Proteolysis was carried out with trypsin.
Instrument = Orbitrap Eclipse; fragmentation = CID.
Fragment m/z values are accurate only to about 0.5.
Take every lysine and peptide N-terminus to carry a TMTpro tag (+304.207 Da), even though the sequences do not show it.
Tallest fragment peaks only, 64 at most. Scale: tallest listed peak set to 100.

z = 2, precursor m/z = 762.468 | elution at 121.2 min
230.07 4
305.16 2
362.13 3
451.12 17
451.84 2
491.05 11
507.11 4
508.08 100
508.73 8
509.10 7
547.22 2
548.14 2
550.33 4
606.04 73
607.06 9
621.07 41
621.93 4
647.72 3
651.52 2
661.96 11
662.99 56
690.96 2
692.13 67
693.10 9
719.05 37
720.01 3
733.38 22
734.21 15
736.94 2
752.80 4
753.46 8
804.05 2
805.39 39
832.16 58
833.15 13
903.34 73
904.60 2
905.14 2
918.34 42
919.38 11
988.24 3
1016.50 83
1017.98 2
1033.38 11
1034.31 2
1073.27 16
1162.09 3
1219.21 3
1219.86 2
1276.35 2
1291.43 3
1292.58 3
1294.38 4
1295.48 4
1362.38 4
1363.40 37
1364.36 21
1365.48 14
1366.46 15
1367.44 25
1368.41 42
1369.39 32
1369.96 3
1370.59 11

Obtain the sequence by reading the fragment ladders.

Since the precursor at m/z 762.468 has charge 2+, its neutral mass is 1522.921 Da.

y series read C-terminus first; origin at water plus a proton (19.018):
y1 451.12: +432.10 = K(+304.21)
y2 508.08: +56.96 = G
y3 621.07: +112.99 = L/I
y4 692.13: +71.06 = A
y5 805.39: +113.26 = L/I
y6 918.34: +112.95 = L/I
y7 1033.38: +115.04 = D
End of the y ladder to MH+: 490.55 = a gap (could be W, or A + D, or E + G, or S + V, after taking off the terminal +304.21, in either order)

We read the b series from the N-terminus, starting from a proton (1.007):
b1 362.13: +361.12 = G with the terminal +304.21
b2 491.05: +128.92 = E
b3 606.04: +114.99 = D
b4 719.05: +113.01 = L/I
b5 832.16: +113.11 = L/I
b6 903.34: +71.18 = A
b7 1016.50: +113.16 = L/I
b8 1073.27: +56.77 = G
Remainder from the last b ion to MH+ minus water: 432.65 = K(+304.21)

The peptide in the match is GEDIIAIGK, at 1522.922 Da by calculation. The masses do not tell L from I, so that choice is not read from the ladders.

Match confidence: 99%
Fragment matches:
mz,ion
362.13,b1
451.12,y1
491.05,b2
508.08,y2
606.04,b3
607.06,b3 isotope
621.07,y3
621.93,y3 isotope
692.13,y4
693.10,y4 isotope
719.05,b4
720.01,b4 isotope
753.46,parent-H2O++
805.39,y5
832.16,b5
833.15,b5 isotope
903.34,b6
918.34,y6
919.38,y6 isotope
1016.50,b7
1033.38,y7
1034.31,y7 isotope
1073.27,b8